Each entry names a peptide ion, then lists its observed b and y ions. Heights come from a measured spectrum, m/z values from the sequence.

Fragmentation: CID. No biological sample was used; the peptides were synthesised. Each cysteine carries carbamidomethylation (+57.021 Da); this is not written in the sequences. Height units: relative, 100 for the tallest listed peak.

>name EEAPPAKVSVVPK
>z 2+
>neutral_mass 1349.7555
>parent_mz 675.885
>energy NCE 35
m/z,relative abundance,Annotation
244.166,24.7,y2
259.092,1.3,b2
330.130,1.4,b3
343.234,3.8,y3
378.753,1.4,y7(2+)
414.271,2.8,y8(2+)
427.182,1.5,b4
442.302,1.9,y4
455.237,0.9,b9(2+)
462.797,7.3,y9(2+)
511.324,100.0,y10(2+)
524.235,2.2,b5
529.334,6.5,y5
546.842,76.2,y11(2+)
554.306,2.1,b11(2+)
595.272,2.7,b6
602.832,5.2,b12(2+)
611.364,12.6,y12(2+)
628.403,5.5,y6
723.367,1.3,b7
756.498,2.5,y7
822.436,3.5,b8
827.535,3.5,y8
909.468,0.4,b9
924.588,14.8,y9
1008.536,4.6,b10
1021.640,19.8,y10
1092.678,4.4,y11
1107.604,35.6,b11
1204.657,1.8,b12
1221.720,0.5,y12
$$$$

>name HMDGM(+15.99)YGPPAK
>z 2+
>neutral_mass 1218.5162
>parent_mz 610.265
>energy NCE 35
m/z,relative abundance,Annotation
218.150,1.1,y2
235.142,1.2,y5(2+)
269.107,43.7,b2
315.203,5.0,y3
376.131,0.8,b6(2+)
384.134,14.0,b3
404.641,3.3,b7(2+)
412.255,15.7,y4
418.702,0.3,y8(2+)
441.155,0.8,b4
453.168,7.7,b8(2+)
469.277,13.3,y5
501.694,1.2,b9(2+)
537.213,2.3,b10(2+)
588.190,25.8,b5
632.340,10.1,y6
751.254,7.8,b6
779.376,1.0,y7
808.275,20.3,b7
836.397,29.7,y8
905.328,3.9,b8
951.424,100.0,y9
1073.418,9.7,b10
1082.464,34.4,y10
$$$$

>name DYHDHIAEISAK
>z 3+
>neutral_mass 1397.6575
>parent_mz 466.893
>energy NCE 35
m/z,relative abundance,Annotation
147.113,2.0,y1
153.095,0.1,y3(2+)
209.637,0.2,y4(2+)
218.150,1.6,y2
266.095,0.1,b4(2+)
274.158,0.3,y5(2+)
279.098,4.0,b2
305.182,5.0,y3
309.676,1.6,y6(2+)
334.625,12.1,b5(2+)
366.219,21.8,y7(2+)
391.167,38.9,b6(2+)
416.156,5.8,b3
418.266,19.7,y4
426.685,18.5,b7(2+)
434.748,9.8,y8(2+)
491.207,15.6,b8(2+)
492.261,17.0,y9(2+)
531.183,3.7,b4
547.309,36.8,y5
560.791,78.9,y10(2+)
591.265,5.9,b10(2+)
618.346,100.0,y6
626.783,3.0,b11(2+)
642.323,1.9,y11(2+)
668.242,49.2,b5
731.430,10.5,y7
781.326,1.9,b6
852.363,1.3,b7
868.489,3.6,y8
981.406,2.3,b8
983.516,0.6,y9
1094.490,0.4,b9
1181.522,0.1,b10
$$$$

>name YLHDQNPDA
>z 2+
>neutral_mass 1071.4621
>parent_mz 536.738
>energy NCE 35
m/z,relative abundance,Annotation
205.082,0.7,y2
265.124,0.2,b4(2+)
277.155,0.6,b2
302.135,34.9,y3
329.153,0.1,b5(2+)
386.175,1.3,b6(2+)
414.214,3.0,b3
416.178,4.8,y4
434.701,5.7,b7(2+)
455.207,0.4,y8(2+)
492.215,100.0,b8(2+)
529.241,3.9,b4
544.236,0.6,y5
657.299,5.8,b5
659.263,1.3,y6
771.342,42.0,b6
796.322,1.6,y7
868.395,0.6,b7
909.406,0.2,y8
983.422,1.1,b8
$$$$

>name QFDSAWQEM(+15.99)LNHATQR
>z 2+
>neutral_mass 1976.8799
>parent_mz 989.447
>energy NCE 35
m/z,relative abundance,Annotation
303.178,3.3,y2
391.161,1.8,b3
404.225,18.6,y3
475.262,23.4,y4
478.193,1.0,b4
549.230,4.9,b5
558.267,1.0,y9(2+)
612.321,37.1,y5
622.296,3.0,y10(2+)
715.336,22.2,y11(2+)
726.364,41.4,y6
735.310,7.1,b6
750.854,8.0,y12(2+)
794.370,100.0,y13(2+)
839.448,21.1,y7
851.884,28.2,y14(2+)
863.368,3.6,b7
902.391,2.5,b15(2+)
925.418,19.9,y15(2+)
986.484,1.0,y8
992.411,1.7,b8
1115.526,36.9,y9
1139.446,2.6,b9
1243.585,36.9,y10
1252.530,5.6,b10
1366.573,9.1,b11
1429.664,26.1,y11
1500.701,4.6,y12
1503.632,9.7,b12
1574.669,11.1,b13
1587.733,4.3,y13
1675.717,3.2,b14
1702.760,2.6,y14
1803.776,5.4,b15
$$$$

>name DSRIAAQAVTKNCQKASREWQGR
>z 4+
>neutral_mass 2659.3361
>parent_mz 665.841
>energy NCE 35
m/z,relative abundance,Annotation
203.066,0.5,b2
232.140,1.3,y2
272.148,1.3,b5(2+)
306.823,0.3,y7(3+)
307.666,1.5,b6(2+)
330.502,0.7,y8(3+)
338.164,0.4,y5(2+)
359.167,3.1,b3
360.199,1.4,y3
371.696,5.1,b7(2+)
373.200,1.2,y9(3+)
381.216,1.0,b11(3+)
407.214,6.4,b8(2+)
416.215,2.8,y6(2+)
419.230,0.6,b12(3+)
456.749,1.8,b9(2+)
459.731,1.9,y7(2+)
469.230,1.7,y11(3+)
472.251,1.3,b4
472.574,1.3,b13(3+)
495.249,4.5,y8(2+)
507.244,16.2,y12(3+)
507.272,16.2,b10(2+)
515.260,1.7,b14(3+)
543.289,6.2,b5
546.278,11.2,y4
549.943,3.8,y13(3+)
559.297,4.8,y9(2+)
571.320,3.5,b11(2+)
581.637,3.6,b16(3+)
610.648,2.3,b17(3+)
614.326,14.9,b6
616.648,15.1,y15(3+)
623.326,6.7,y10(2+)
628.341,18.6,b12(2+)
640.327,12.8,y16(3+)
675.321,3.5,y5
683.013,2.1,y17(3+)
703.341,20.3,y11(2+)
708.357,2.6,b13(2+)
730.371,8.7,y19(3+)
742.384,13.5,b7
760.363,91.5,y12(2+)
768.066,10.5,y20(3+)
772.386,3.0,b14(2+)
813.421,29.7,b8
824.410,46.1,y13(2+)
829.415,8.6,b22(3+)
831.422,2.6,y6
836.433,3.9,b15(2+)
849.110,2.7,y22(3+)
874.934,100.0,y14(2+)
912.490,14.5,b9
915.468,5.2,b17(2+)
918.454,1.1,y7
924.468,21.5,y15(2+)
959.987,14.6,y16(2+)
989.491,0.7,y8
993.518,0.2,b18(2+)
1013.537,8.6,b10
1059.535,1.2,y18(2+)
1095.053,0.3,y19(2+)
1117.586,0.2,y9
1141.632,2.0,b11
1151.079,0.1,b20(2+)
1215.109,0.1,b21(2+)
1243.620,0.1,b22(2+)
1245.645,0.1,y10
1255.675,0.1,b12
1405.675,0.1,y11
$$$$

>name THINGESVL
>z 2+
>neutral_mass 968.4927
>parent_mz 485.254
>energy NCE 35
m/z,relative abundance,Annotation
132.102,0.1,y1
231.170,7.2,y2
233.624,0.9,b4(2+)
239.114,1.9,b2
262.135,0.4,b5(2+)
318.202,9.7,y3
326.656,1.8,b6(2+)
352.198,4.1,b3
370.172,7.1,b7(2+)
419.706,75.0,b8(2+)
434.730,0.7,y8(2+)
447.245,2.2,y4
466.241,4.4,b4
504.266,2.7,y5
523.262,1.4,b5
618.309,2.7,y6
652.305,25.9,b6
731.393,1.5,y7
739.337,30.2,b7
838.405,100.0,b8
$$$$

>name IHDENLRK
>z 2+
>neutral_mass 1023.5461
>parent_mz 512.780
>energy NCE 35
m/z,relative abundance,Annotation
251.150,41.6,b2
303.214,2.0,y2
330.195,10.4,y5(2+)
366.177,18.6,b3
387.709,5.5,y6(2+)
416.298,2.2,y3
439.728,9.0,b7(2+)
456.238,100.0,y7(2+)
495.220,80.8,b4
609.263,3.1,b5
659.383,21.7,y5
722.347,2.5,b6
774.410,82.7,y6
878.448,3.6,b7
911.469,2.0,y7
$$$$

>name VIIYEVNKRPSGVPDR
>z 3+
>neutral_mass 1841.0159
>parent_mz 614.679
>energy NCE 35
m/z,relative abundance,Annotation
175.119,1.4,y1
213.160,6.7,b2
272.148,0.6,y5(2+)
290.146,0.1,y2
315.664,0.3,y6(2+)
326.244,2.7,b3
364.190,0.9,y7(2+)
387.199,1.7,y3
442.241,5.5,y8(2+)
480.282,1.3,b8(2+)
486.267,6.7,y4
489.307,1.1,b4
506.288,10.1,y9(2+)
543.289,2.3,y5
558.332,7.5,b9(2+)
563.310,7.7,y10(2+)
618.350,0.4,b5
630.321,1.0,y6
650.375,1.3,b11(2+)
677.365,19.8,y12(2+)
717.418,1.4,b6
727.373,9.8,y7
728.420,9.5,b13(2+)
758.897,63.7,y13(2+)
776.946,1.4,b14(2+)
815.439,100.0,y14(2+)
831.461,0.9,b7
834.459,43.1,b15(2+)
871.981,1.8,y15(2+)
883.474,0.8,y8
959.556,0.4,b8
1011.569,0.2,y9
1115.657,0.8,b9
1125.612,0.1,y10
1299.742,0.1,b11
1455.832,2.0,b13
$$$$

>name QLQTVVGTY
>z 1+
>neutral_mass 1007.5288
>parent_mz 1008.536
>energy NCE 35
m/z,relative abundance,Annotation
283.129,0.3,y2
340.150,0.6,y3
370.208,12.5,b3
439.219,4.7,y4
471.256,8.1,b4
538.287,4.9,y5
570.325,63.3,b5
639.335,9.7,y6
669.393,90.0,b6
726.414,23.3,b7
767.393,13.5,y7
827.462,100.0,b8
880.477,0.8,y8
$$$$

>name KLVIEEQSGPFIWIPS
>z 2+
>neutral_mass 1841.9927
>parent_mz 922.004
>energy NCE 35
m/z,relative abundance,Annotation
316.187,2.9,y3
341.255,1.0,b3
454.339,3.6,b4
464.261,0.2,b8(2+)
502.266,3.2,y4
541.298,1.0,b10(2+)
583.381,4.6,b5
615.350,1.5,y5
671.374,2.4,b12(2+)
712.424,4.8,b6
762.419,2.6,y6
764.414,42.9,b13(2+)
820.956,100.0,b14(2+)
840.483,3.8,b7
859.471,1.1,y7
869.482,5.7,b15(2+)
916.493,0.1,y8
927.515,1.3,b8
984.536,3.1,b9
1003.525,1.0,y9
1081.589,0.1,b10
1131.583,1.1,y10
1228.657,2.6,b11
1260.626,0.7,y11
1341.741,12.3,b12
1389.668,0.6,y12
1502.753,0.7,y13
1527.821,7.9,b13
1601.821,0.3,y14
1640.905,30.7,b14
$$$$